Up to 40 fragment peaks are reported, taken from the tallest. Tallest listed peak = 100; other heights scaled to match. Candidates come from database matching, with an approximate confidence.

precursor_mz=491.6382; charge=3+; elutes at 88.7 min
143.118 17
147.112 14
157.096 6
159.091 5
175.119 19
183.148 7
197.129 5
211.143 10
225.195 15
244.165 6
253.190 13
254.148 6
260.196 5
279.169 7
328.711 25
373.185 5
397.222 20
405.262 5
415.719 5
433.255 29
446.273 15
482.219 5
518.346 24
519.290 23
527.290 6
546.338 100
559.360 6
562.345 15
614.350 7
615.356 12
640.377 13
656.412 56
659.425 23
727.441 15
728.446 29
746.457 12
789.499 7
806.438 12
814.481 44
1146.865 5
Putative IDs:
#1 RYLLISAPLWIK	0.99
Modifications: none
Elemental formula: C73H117N17O15
Mass error: +0.9 ppm
Species: Homo sapiens
Observed mass: 1471.893 Da
Peaks accounted for:
143.118 17 n/a
147.112 14 y1
157.096 6 n/a
159.091 5 imm. W
175.119 19 n/a
183.148 7 int. PL-CO
197.129 5 n/a
211.143 10 int. PL
225.195 15 n/a
244.165 6 n/a
253.190 13 n/a
254.148 6 n/a
260.196 5 y2
279.169 7 n/a
328.711 25 y5++
373.185 5 n/a
397.222 20 int. PLW
405.262 5 a3
415.719 5 n/a
433.255 29 b3
446.273 15 y3
482.219 5 n/a
518.346 24 a4
519.290 23 n/a
527.290 6 n/a
546.338 100 b4
559.360 6 y4
562.345 15 n/a
614.350 7 n/a
615.356 12 n/a
640.377 13 n/a
656.412 56 y5
659.425 23 b5
727.441 15 y6
728.446 29 b6-H2O
746.457 12 b6
789.499 7 n/a
806.438 12 n/a
814.481 44 y7
1146.865 5 n/a

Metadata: Taxon: Homo sapiens. Peptides were generated by digestion with trypsin. Which fragmentation method? HCD.